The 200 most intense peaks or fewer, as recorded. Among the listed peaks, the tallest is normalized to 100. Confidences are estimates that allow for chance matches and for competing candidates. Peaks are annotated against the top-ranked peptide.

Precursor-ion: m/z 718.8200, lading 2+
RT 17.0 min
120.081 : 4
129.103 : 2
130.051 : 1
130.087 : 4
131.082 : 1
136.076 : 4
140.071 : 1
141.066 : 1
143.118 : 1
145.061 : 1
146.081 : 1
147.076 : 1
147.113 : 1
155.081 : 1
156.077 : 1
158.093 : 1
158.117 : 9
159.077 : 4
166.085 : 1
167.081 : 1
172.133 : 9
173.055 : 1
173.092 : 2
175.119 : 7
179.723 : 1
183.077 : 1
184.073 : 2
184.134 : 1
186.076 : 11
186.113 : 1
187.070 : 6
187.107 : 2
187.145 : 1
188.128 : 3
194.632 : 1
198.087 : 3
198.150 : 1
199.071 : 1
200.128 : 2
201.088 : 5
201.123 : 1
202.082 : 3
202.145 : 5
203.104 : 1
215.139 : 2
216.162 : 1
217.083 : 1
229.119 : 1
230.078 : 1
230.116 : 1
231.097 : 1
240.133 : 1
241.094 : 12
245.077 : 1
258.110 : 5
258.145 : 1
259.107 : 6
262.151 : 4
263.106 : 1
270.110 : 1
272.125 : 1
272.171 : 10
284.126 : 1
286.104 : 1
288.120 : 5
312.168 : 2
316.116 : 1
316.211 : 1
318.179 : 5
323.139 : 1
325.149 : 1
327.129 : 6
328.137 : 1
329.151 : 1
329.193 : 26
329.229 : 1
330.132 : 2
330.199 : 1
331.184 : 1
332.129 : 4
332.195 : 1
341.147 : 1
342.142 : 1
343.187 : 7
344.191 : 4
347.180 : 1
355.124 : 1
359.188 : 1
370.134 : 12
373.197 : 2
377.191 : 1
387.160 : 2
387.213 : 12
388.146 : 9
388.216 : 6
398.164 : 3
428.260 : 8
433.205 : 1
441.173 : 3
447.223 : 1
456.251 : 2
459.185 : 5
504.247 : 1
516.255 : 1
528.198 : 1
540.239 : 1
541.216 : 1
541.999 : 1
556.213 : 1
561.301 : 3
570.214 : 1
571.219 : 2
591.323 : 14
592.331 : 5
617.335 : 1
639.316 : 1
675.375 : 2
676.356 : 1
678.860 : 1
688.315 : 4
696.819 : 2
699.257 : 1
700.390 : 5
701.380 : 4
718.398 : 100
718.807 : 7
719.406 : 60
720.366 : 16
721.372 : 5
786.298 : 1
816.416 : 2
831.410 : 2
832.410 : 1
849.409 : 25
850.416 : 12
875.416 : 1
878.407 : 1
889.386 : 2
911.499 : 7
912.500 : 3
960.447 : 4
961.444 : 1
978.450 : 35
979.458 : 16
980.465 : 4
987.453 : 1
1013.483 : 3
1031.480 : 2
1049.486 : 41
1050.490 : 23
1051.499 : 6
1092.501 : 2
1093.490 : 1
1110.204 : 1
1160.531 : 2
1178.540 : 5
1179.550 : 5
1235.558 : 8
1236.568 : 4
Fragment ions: 175.12 y1 +R; 272.17 y2 +P; 329.19 y3 +G; 428.26 y4 +V; 591.32 y5 +Y; 849.41 y7 +EE; 978.45 y8 +E; 1049.49 y9 +A; 1178.54 y10 +E; 1235.56 y11 +G; 202.08 b2 +[+43.0058]-GT; 259.11 b3 +G; 388.15 b4 +E; 459.19 b5 +A; 158.09 y1-NH3; 312.17 y3-NH3; 960.45 y8-H2O; 1031.48 y9-H2O; 1160.53 y10-H2O; 184.07 b2-H2O; 241.09 b3-H2O; 370.13 b4-H2O; 441.17 b5-H2O; 570.21 b6-H2O; 699.26 b7-H2O; 131.08 internal TG-CO; 141.07 internal TG-H2O; 155.08 internal GP; 159.08 internal TG; 173.09 internal EA-CO; 183.08 internal EA-H2O; 187.07 internal GE; 201.09 internal EA; 258.11 internal GEA; 270.11 internal TGE-H2O; 288.12 internal TGE; 136.08 Imm-Y; 330.20 y3+i; 592.33 y5+i; 850.42 y7+i; 961.44 y8-H2O+i; 979.46 y8+i; 980.47 y8+2i; 1050.49 y9+i; 1051.50 y9+2i; 1179.55 y10+i; 1236.57 y11+i
Call: [+43.0058]-GTGEAEEEYVGPR (99%)
Mods: carbamylation on the N-terminus | Elemental formula: C59H89N17O25 | Calculated monoisotopic mass: 1435.6216 Da | Precursor error: +2.7 ppm | Matched intensity: 47% | Protein: Bystin (BYSL, Q13895) | Measured neutral mass: 1435.625 Da

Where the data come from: The biological material was derived from Homo sapiens. Conditions of this sample: run type: fraction series; strain: HEK293; material: cells; fraction: 03. Digested with trypsin. Fragmented by HCD.